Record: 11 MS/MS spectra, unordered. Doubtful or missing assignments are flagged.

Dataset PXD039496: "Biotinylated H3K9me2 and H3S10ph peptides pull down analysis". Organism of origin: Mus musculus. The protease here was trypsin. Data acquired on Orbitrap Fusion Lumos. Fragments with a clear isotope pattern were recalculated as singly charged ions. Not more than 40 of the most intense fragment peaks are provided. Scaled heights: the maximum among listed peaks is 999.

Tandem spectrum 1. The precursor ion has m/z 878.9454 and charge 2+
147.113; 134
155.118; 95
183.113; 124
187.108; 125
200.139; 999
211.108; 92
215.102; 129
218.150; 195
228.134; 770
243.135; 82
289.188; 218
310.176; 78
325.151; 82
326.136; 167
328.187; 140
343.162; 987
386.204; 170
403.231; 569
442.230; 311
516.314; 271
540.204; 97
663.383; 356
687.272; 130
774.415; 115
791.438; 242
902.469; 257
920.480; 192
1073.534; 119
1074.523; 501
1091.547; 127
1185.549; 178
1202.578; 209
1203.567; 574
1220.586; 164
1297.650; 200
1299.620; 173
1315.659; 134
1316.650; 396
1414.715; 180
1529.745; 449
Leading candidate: INDILDENEALRE(+57.02)R
Confidence in the match: doubtful, 15%
Alternatives: INDILDENE(+57.02)ALRER (doubtful, 10%); INDILDE(+57.02)NEALRER (doubtful, 10%)
Peak identities for the first candidate: y8 (1073.534); y12 (1529.745); b2 (228.134); b3 (343.162); b2-NH3 (211.108); b3-H2O (325.151); b3-NH3 (326.136); a2 (200.139)

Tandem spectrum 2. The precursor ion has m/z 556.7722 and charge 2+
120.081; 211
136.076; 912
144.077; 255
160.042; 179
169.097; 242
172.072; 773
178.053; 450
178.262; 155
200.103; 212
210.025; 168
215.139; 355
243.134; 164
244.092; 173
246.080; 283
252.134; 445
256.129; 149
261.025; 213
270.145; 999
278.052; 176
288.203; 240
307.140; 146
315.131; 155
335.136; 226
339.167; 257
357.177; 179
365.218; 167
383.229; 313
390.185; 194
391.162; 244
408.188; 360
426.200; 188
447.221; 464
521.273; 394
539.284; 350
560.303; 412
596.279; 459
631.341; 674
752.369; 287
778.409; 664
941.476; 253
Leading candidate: (+57.02)-GGYFALGNEK
Confidence in the match: leaning, 65%
Peak identities: y4 (447.221); y5 (560.303); y6 (631.341); y7 (778.409); y8 (941.476); b2 (172.072); b3 (335.136); a2 (144.077); a3 (307.140); F immonium (120.081); Y immonium (136.076)

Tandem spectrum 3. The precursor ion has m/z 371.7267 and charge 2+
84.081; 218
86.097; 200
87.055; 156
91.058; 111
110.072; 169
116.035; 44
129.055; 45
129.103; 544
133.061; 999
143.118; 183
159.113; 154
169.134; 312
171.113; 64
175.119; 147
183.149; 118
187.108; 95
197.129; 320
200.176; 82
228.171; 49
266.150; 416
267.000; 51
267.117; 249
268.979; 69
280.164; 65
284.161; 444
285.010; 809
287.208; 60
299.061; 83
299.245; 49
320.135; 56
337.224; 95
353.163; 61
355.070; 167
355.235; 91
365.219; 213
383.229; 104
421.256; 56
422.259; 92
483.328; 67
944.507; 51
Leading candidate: none found

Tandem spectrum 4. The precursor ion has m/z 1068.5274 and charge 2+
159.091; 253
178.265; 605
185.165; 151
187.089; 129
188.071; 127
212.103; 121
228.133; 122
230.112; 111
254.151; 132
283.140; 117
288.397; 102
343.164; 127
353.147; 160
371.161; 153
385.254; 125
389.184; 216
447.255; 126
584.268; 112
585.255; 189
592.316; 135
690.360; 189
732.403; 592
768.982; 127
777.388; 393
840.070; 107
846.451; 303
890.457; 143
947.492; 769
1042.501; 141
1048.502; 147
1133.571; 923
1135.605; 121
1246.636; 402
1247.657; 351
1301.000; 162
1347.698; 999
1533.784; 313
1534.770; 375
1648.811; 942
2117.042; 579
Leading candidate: QTGTVDWTLWTNPYSPIR as its M+1 isotope
Confidence in the match: fairly confident, 90%
Modified residues: none | Protein's organism: Mus musculus | Residues the ladder does not order: Q1-T2, G3-V5, P13-S15, P16-R18
Peak identities: y3 (385.254); y6 (732.403); y7 (846.451); y8 (947.492); y9 (1133.571); y10 (1246.636); y11 (1347.698); y12 (1533.784); y13 (1648.811); b2 (230.112); b2-H2O (212.103); b4-NH3 (371.161); b6-H2O (584.268); b6-NH3 (585.255); W immonium (159.091)

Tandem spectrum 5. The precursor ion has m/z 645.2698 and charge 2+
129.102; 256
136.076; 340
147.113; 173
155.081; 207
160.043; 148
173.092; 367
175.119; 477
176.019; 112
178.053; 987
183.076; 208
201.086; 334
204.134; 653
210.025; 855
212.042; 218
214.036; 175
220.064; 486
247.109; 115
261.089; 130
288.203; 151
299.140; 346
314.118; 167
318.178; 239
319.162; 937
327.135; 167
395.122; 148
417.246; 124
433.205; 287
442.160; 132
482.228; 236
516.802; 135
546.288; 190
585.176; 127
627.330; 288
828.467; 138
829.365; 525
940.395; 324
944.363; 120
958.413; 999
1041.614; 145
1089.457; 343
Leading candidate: EAMED(-18.01)GEIDGNK
Confidence in the match: leaning, 65%
Alternatives: EAMEDGE(-18.01)IDGNK (doubtful, 20%)
Protein's organism: Mus musculus
Peak identities for the first candidate: y1 (147.113); y3 (318.178); y4 (433.205); y5 (546.288); y8 (829.365); y9 (958.413); y10 (1089.457); b2 (201.086); y1-H2O (129.102); y9-H2O (940.395); b2-H2O (183.076); b3-H2O (314.118); a2 (173.092)

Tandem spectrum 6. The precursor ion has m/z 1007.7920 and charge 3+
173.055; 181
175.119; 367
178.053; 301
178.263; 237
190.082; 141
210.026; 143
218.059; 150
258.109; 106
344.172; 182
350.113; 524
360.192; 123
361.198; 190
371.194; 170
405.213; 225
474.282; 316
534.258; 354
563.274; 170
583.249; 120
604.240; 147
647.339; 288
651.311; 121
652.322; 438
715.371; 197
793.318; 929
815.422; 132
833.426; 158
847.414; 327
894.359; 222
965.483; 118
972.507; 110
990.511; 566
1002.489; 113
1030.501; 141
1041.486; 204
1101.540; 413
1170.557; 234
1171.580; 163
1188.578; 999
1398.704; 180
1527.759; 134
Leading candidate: LKVDEETSQASPLEGGGSNVETPSTSAC(+57.02)GN
Confidence in the match: fairly confident, 90%
Modified residues: carbamidomethylation on C28 | Protein's organism: Mus musculus | Peptide ends: one end was not made by the enzyme | Residues the ladder does not order: L1-T7, S8-Q9, P12-L13, G15-E21, P23-A27, G29-N30
Peak identities: y2 (190.082); y3 (350.113); y8 (793.318); y9 (894.359); b7 (815.422); b9 (1030.501); b10 (1101.540); b11 (1188.578); b13 (1398.704); b14 (1527.759); y2-NH3 (173.055); b11-H2O (1170.557); C(+57.02)G internal (218.059); PSTSAC(+57.02) internal (604.240)

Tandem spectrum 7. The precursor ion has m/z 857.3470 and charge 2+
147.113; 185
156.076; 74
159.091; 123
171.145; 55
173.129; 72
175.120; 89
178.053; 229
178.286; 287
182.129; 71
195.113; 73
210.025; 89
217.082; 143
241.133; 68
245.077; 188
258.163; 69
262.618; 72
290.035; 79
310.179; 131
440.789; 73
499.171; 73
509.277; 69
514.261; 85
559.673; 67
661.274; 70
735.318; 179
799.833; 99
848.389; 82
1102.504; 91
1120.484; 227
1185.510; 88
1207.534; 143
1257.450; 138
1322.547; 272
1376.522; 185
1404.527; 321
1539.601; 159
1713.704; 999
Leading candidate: DEFDSPEQTEGFYK with a sodium ion in place of a proton (+21.982 Da); the site is not settled
Confidence in the match: fairly confident, 90%
Protein's organism: Mus musculus
Peak identities: y1 (147.113); y2 (310.179); y4 (514.261); y9 (1120.484); y10 (1207.534); y11 (1322.547); y12²⁺ (735.318); y13²⁺ (799.833); b2 (245.077); b11 (1257.450); b12 (1404.527); a2 (217.082); a12 (1376.522)

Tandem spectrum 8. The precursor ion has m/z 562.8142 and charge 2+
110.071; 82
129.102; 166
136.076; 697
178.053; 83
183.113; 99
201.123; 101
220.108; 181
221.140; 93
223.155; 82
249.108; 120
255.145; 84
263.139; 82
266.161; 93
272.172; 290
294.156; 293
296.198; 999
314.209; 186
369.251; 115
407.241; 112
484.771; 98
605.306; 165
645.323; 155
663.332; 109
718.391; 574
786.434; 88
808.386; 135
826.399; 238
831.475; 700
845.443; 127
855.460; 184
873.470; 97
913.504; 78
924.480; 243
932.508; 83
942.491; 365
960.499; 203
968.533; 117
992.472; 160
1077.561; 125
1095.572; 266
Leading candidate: (+57.02)-VHIIFGEPR
Confidence in the match: fairly confident, 85%
Modified residues: carbamidomethylation on the N-terminus | Protein's organism: Mus musculus | Residues the ladder does not order: F5-E7, P8-R9
Peak identities: y2 (272.172); y5 (605.306); y6 (718.391); y7 (831.475); y8 (968.533); y8²⁺ (484.771); b2 (294.156); b3 (407.241); y2-NH3 (255.145); b8-H2O (932.508); a1 (129.102); a2 (266.161); H immonium (110.071)

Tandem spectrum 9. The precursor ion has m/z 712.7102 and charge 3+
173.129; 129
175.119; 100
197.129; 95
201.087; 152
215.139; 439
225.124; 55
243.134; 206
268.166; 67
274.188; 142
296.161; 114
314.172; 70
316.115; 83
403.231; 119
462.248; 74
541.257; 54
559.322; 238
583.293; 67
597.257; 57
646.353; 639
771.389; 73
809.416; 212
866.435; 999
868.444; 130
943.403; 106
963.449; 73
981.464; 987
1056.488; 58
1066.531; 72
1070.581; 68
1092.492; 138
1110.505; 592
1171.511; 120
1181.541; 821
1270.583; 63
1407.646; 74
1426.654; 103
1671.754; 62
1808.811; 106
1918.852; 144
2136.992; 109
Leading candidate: KLTTLANGEAAPTPPPDSEVK
Confidence in the match: tentative, 60%
Peak identities: y4 (462.248); y7 (771.389); y8 (868.444); y10 (1066.531); b11 (1070.581)

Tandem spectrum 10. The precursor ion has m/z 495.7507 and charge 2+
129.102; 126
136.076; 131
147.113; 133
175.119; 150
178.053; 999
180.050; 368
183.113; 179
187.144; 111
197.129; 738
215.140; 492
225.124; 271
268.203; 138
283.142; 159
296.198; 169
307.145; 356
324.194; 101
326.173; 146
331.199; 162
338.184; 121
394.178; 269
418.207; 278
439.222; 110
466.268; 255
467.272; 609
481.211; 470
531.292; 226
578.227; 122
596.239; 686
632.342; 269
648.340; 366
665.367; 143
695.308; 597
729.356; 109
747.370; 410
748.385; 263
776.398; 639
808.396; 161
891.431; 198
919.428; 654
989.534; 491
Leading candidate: VT(-18.01)LVDSSC(+57.02)K
Confidence in the match: fairly confident, 90%
Modified residues: dehydration on T2 and carbamidomethylation on C8 | Protein's organism: Mus musculus | Residues the ladder does not order: none
Peak identities: y1 (147.113); y2 (307.145); y3 (394.178); y4 (481.211); y5 (596.239); y6 (695.308); y7 (808.396); y8 (891.431); b2 (183.113); b3 (296.198); y1-H2O (129.102); y5-H2O (578.227); a3 (268.203)

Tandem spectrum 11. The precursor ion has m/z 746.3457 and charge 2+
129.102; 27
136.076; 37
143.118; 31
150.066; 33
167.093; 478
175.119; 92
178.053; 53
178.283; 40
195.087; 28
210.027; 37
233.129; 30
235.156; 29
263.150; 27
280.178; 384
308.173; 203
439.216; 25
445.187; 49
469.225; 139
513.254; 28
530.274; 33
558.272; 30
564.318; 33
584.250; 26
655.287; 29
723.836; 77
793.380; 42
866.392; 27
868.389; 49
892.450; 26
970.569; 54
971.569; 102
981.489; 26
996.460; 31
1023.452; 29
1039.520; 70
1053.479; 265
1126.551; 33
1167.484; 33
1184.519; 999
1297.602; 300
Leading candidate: (+57.02)-HIMGQNVADYMR
Confidence in the match: tentative, 60%
Alternatives: H(+57.02)IMGQNVADYMR (doubtful, 30%)
Protein's organism: Mus musculus
Peak identities for the first candidate: y1 (175.119); y3 (469.225); y4 (584.250); y5 (655.287); y7 (868.389); y8 (996.460); y9 (1053.479); y10 (1184.519); y11 (1297.602); b1 (195.087); b2 (308.173); b3 (439.216); y10-NH3 (1167.484); a1 (167.093); a2 (280.178); Y immonium (136.076)